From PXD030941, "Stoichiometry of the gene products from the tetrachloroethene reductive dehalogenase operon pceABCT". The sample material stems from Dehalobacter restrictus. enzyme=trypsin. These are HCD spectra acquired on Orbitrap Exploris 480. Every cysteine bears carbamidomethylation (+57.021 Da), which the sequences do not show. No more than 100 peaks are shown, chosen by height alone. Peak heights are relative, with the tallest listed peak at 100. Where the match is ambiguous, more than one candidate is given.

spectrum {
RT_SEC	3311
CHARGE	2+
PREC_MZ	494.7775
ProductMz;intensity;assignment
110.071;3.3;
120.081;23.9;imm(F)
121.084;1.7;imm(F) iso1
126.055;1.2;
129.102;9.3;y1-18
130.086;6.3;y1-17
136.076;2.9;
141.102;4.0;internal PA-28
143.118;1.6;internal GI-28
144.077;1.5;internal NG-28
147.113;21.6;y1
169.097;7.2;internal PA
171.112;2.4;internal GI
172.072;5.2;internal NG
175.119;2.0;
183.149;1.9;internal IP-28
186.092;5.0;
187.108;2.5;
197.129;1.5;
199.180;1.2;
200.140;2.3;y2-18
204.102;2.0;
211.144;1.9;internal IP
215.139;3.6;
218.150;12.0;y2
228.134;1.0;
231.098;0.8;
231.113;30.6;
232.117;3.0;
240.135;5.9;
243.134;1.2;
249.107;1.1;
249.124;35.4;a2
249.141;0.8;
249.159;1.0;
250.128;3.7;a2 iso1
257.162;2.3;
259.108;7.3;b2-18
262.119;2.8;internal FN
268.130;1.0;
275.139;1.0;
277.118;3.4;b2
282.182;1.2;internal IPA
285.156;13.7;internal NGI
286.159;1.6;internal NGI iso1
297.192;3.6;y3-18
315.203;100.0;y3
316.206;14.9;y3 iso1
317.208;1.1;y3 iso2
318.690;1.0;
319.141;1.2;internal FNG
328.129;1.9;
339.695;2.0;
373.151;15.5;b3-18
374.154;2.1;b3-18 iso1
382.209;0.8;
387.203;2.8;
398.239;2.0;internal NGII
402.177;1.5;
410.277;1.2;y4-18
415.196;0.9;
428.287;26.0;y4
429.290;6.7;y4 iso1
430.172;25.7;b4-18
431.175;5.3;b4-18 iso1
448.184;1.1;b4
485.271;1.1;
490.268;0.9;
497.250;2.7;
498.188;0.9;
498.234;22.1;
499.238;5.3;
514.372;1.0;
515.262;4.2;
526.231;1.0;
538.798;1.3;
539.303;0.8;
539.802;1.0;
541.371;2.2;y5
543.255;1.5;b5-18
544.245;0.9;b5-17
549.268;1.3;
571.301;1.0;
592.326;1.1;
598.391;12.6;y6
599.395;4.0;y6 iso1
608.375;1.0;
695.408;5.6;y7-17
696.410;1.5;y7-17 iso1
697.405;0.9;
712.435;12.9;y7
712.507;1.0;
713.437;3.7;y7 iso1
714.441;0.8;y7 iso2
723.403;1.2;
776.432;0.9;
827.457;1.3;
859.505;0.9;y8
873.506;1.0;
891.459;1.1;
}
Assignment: EFNGIIPAK
Reliability: confident
Modified residues: none | Formula: C46H73N11O13 | Theoretical neutral mass: 987.5389 Da | Mass error: +1.5 ppm | Intensity explained: 75% | From protein: Beta sliding clamp (dnaN, A0A857DEU1) | Protein positions: 188-196 | Neutral mass: 987.540 Da | Residues the ladder does not order: none